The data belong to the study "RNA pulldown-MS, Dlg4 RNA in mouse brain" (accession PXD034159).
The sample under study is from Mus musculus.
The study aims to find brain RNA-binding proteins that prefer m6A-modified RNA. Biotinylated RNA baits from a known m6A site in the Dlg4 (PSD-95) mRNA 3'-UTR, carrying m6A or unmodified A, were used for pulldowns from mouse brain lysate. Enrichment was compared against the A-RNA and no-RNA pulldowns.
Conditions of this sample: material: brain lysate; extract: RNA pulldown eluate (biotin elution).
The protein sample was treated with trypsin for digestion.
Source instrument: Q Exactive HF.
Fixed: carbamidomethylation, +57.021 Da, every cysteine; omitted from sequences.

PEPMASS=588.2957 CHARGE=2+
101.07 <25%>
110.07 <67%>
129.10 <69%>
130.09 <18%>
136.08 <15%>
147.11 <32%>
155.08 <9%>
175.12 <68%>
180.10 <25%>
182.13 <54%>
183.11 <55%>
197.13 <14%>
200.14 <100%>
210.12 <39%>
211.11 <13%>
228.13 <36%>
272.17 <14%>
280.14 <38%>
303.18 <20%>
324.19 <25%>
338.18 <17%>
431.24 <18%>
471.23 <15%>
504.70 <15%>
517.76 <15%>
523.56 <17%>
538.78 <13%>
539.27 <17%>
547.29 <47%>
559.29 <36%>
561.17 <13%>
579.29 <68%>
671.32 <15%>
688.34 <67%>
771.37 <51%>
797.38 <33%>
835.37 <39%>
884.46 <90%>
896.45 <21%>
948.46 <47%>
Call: QVLM(+15.99)EQQQR, probability 99%
Mods: oxidation on M4 | Calculated monoisotopic mass: 1174.5765 Da | Bond coverage: 7 of 8 | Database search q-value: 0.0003 | Neutral mass: 1174.577 Da
Labelled peaks:
| m/z | ion |
|---|---|
| 101.07 | a1+ |
| 175.12 | y1+ |
| 200.14 | a2+ |
| 210.12 | b2-H2O+ |
| 211.11 | b2-NH3+ |
| 228.13 | b2+ |
| 303.18 | y2+ |
| 324.19 | b3-NH3+ |
| 431.24 | y3+ |
| 471.23 | b4-NH3+ |
| 559.29 | y4+ |
| 579.29 | p-H2O++ |
| 671.32 | y5-NH3+ |
| 688.34 | y5+ |
| 771.37 | y6-CH4SO+ |
| 835.37 | y6+ |
| 884.46 | y7-CH4SO+ |
| 948.46 | y7+ |